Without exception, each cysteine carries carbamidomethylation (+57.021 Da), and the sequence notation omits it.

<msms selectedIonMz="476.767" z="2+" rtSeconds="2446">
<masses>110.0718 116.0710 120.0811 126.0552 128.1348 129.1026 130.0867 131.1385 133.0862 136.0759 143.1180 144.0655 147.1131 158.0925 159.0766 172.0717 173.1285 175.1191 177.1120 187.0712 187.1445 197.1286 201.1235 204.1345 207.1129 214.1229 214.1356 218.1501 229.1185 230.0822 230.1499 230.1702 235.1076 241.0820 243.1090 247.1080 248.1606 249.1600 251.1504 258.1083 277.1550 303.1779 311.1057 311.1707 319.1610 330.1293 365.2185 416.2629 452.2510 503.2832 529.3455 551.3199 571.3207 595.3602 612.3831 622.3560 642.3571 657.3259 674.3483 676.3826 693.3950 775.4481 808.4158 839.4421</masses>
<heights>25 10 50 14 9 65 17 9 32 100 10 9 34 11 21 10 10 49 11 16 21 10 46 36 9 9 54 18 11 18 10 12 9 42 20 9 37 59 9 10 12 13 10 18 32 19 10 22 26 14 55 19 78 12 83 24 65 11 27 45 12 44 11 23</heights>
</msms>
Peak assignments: y1 +R (175.1191), y2 +Q (303.1779), y3 +L (416.2629), y4 +L (529.3455), y5 +M(ox) (676.3826), y6 +Y (839.4421), b2 +IY (277.1550), y1-NH3 (158.0925), y5-CH4SO (612.3831), y6-CH4SO (775.4481), a2 (249.1600), immonium Y (136.0759)
Likeliest peptide: IYM(ox)LLQR [near certain]
Formula: C43H73N11O11S
Calculated mass: 951.5212 Da
Explained intensity: 31%
Backbone bonds with an ion: 6 of 6
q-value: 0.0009

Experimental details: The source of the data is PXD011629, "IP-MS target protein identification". Sample conditions: material: SDS-PAGE gel band of immunoprecipitate; treatment: immunoprecipitation with monoclonal antibody; extract: antibody pull-down, in-gel digest. The proteins underwent trypsin digestion. The fragmentation method was HCD.